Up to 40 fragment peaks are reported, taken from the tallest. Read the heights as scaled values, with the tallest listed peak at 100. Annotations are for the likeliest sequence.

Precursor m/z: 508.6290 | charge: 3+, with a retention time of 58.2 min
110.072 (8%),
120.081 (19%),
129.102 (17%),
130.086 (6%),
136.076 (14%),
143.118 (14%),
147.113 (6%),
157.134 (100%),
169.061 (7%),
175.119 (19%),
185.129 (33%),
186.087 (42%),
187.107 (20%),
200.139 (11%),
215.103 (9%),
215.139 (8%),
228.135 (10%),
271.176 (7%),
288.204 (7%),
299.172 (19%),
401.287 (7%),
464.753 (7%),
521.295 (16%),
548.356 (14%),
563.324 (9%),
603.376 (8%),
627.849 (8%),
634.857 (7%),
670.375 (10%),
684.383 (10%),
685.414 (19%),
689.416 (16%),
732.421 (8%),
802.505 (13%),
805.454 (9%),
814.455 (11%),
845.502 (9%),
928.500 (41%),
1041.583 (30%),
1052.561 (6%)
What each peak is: 175.119 -> y1 +R | 288.204 -> y2 +I | 401.287 -> y3 +I | 548.356 -> y4 +F | 685.414 -> y5 +H | 814.455 -> y6 +E | 928.500 -> y7 +N | 464.753 -> y7^2+ | 1041.583 -> y8 +L | 521.295 -> y8^2+ | 634.857 -> y10^2+ +NI | 670.375 -> y11^2+ +A | 185.129 -> b2 +AI | 271.176 -> y2-NH3 | 157.134 -> a2 | 186.087 -> internal AN | 200.139 -> internal NI-CO | 228.135 -> internal NI | 299.172 -> internal IAN | 110.072 -> immonium H | 120.081 -> immonium F
Candidates:
  AIANILNEHFIIR (confidence 0.99)
PTMs: none
Molecular formula: C70H114N20O18
Calculated monoisotopic mass: 1522.8620 Da
Precursor mass error: +2.1 ppm
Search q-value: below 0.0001
Neutral mass: 1522.865 Da
Order not fixed by the main ion series: A1-I2, N4-I5

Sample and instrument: The sample originates from Maribacter sp. MAR_2009_72. The study asks how particle-associated Maribacter strains degrade laminarin without a canonical polysaccharide utilization locus. Maribacter sp. MAR_2009_72 was grown on limiting casamino acids alone or with added laminarin, glucose or galactose, in triplicate cultures, and whole-cell proteomes were compared. Experimental condition: strain: MAR_2009_72 (DSM 29384); material: cells; medium: HaHa_100V with 0.3 g/L casamino acids; treatment: galactose; dose: 2 g/L; time: harvest at OD600 0.25. The protein sample was treated with trypsin for digestion. Fragmentation: HCD; instrument: Q Exactive HF.